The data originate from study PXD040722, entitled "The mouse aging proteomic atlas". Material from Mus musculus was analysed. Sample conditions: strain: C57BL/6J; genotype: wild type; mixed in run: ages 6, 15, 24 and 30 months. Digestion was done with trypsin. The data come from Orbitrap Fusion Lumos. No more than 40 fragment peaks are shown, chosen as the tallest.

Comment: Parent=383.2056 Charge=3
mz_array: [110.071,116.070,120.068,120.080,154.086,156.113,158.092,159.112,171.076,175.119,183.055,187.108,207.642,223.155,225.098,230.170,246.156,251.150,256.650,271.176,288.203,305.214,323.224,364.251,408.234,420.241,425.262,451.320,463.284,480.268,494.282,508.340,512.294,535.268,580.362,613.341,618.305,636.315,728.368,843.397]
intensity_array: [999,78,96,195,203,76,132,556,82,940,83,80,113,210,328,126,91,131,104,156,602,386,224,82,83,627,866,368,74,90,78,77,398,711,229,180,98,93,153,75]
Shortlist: {"[TMTpro]-DDTSHIR": "99%"}
Mods: a TMTpro tag on the N-terminus
Formula: C41[13C]7H79N13[15N]2O17
Calculated mass: 1146.5954 Da
Mass error: -0.4 ppm
Matched intensity: 71%
Bond coverage: 6 of 6
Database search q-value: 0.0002
Precursor neutral mass: 1146.595 Da
Peaks accounted for:
| m/z | ion |
|---|---|
| 110.071 | imm H |
| 175.119 | y1 |
| 425.262 | y3 |
| 535.268 | b2 |
| 420.241 | b1 |
| 288.203 | y2 |
| 512.294 | y4 |
| 305.214 | whole tag |
| 225.098 | int SH |
| 223.155 | int HI-CO |
| 613.341 | y5 |
| 271.176 | y2-NH3 |
| 728.368 | y6 |
| 158.092 | y1-NH3 |
| 251.150 | int HI |
| 256.650 | y4^2+ |
| 618.305 | b3-H2O |
| 636.315 | b3 |
| 408.234 | y3-NH3 |
| 494.282 | y4-H2O |